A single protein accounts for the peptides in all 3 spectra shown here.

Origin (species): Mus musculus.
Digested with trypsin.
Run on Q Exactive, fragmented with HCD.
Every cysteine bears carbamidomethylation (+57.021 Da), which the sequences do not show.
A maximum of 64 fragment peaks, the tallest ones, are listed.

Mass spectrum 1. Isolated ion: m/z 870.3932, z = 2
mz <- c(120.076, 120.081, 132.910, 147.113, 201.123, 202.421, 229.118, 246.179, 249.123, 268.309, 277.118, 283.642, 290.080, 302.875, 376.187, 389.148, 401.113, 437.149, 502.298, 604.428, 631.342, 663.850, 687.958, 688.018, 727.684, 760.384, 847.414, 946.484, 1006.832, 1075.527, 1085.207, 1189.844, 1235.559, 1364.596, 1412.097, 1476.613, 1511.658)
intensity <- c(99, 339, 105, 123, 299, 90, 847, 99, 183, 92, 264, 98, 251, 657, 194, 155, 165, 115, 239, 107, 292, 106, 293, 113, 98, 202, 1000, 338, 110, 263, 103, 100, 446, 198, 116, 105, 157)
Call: VEFECEVSEEGAQVK [secure]
Matched peaks:
847.414,y8
229.118,b2
1235.559,y11
120.081,F immonium
946.484,y9
201.123,a2
631.342,y6
277.118,int. EF
1075.527,y10
290.080,int. EC
502.298,y5
760.384,y7
1364.596,y12
376.187,b3
249.123,int. EF-CO
1511.658,y13
389.148,int. CEV
147.113,y1
437.149,int. FEC
246.179,y2

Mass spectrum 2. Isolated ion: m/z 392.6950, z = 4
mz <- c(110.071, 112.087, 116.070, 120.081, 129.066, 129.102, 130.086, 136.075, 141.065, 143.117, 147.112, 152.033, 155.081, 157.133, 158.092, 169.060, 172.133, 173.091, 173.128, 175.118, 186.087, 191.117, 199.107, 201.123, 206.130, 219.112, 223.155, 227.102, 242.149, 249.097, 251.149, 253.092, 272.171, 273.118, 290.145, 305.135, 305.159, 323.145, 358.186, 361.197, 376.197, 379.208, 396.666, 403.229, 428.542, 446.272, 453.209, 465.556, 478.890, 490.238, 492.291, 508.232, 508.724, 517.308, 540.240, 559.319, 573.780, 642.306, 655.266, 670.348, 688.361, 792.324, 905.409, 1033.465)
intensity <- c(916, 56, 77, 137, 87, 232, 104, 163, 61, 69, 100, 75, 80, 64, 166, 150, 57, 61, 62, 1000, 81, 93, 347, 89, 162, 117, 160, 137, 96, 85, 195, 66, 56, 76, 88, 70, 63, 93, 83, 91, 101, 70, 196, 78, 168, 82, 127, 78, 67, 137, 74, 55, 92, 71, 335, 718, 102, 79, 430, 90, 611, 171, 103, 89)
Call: VGQHLQLHDSYDR [secure]
Matched peaks:
175.118,y1
110.071,H immonium
655.266,y5
540.240,y4
129.102,a2
396.666,y6++
251.149,int. HL
792.324,y6
428.542,y10+++
158.092,y1-NH3
136.075,Y immonium
223.155,int. HL-CO
490.238,y12+++
453.209,y3
905.409,y7
573.780,y9++
242.149,int. LQ
323.145,int. GQH
508.724,y8-NH3++
1033.465,y8
290.145,y2
186.087,int. GQ
642.306,y10++
273.118,y2-NH3
492.291,int. HLQL
379.208,int. QHL
253.092,int. HD
112.087,R-NH3 immonium
508.232,y8-H2O++

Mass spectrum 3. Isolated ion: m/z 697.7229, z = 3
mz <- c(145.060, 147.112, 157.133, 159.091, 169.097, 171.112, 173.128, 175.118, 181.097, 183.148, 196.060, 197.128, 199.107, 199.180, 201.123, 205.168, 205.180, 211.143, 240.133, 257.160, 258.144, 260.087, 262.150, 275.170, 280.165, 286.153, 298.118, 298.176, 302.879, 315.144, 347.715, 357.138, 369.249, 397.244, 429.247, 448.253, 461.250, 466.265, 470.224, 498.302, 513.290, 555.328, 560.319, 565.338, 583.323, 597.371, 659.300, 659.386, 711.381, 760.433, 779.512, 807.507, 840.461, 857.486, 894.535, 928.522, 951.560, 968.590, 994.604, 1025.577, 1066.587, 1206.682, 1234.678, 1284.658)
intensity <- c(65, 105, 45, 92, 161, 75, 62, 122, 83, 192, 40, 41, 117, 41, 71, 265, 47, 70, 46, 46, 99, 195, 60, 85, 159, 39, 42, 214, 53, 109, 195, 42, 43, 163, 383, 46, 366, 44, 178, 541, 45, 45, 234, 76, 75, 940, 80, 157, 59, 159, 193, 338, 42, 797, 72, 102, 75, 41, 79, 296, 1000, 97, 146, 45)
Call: LRLDVPISGDPAPTVVWQK [secure]
Matched peaks:
1066.587,b10
597.371,b5
857.486,y7
498.302,b4
429.247,y7++
461.250,y3
807.507,b7
1025.577,y9
560.319,y4
298.176,int. PIS
260.087,int. SGD
347.715,b6++
779.512,a7
183.148,int. PI-CO
470.224,int. PISGD
397.244,int. VPIS
169.097,int. PA
760.433,y6
280.165,int. PIS-H2O
659.386,y5
1234.678,b12
199.107,int. PT
315.144,int. WQ
147.112,y1
928.522,y8
258.144,y2-NH3
1206.682,a12
159.091,W immonium
275.170,y2
181.097,int. PT-H2O
171.112,int. PT-CO
583.323,int. PTVVW
951.560,b9
894.535,b8
201.123,int. IS
211.143,int. PI
145.060,int. SG
173.128,int. IS-CO
711.381,int. PTVVWQ
257.160,y2-H2O
513.290,y9++
1284.658,y12
466.265,int. PAPTV
840.461,y7-NH3
357.138,int. SGDP
197.128,int. VP
286.153,int. VW

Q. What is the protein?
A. Myosin-binding protein C, cardiac-type (Mybpc3, O70468).

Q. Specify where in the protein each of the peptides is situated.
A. VGQHLQLHDSYDR (201-213), VEFECEVSEEGAQVK (467-481), LRLDVPISGDPAPTVVWQK (663-681).

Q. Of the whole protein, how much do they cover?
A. That is 47 of 1270 residues, so 4%.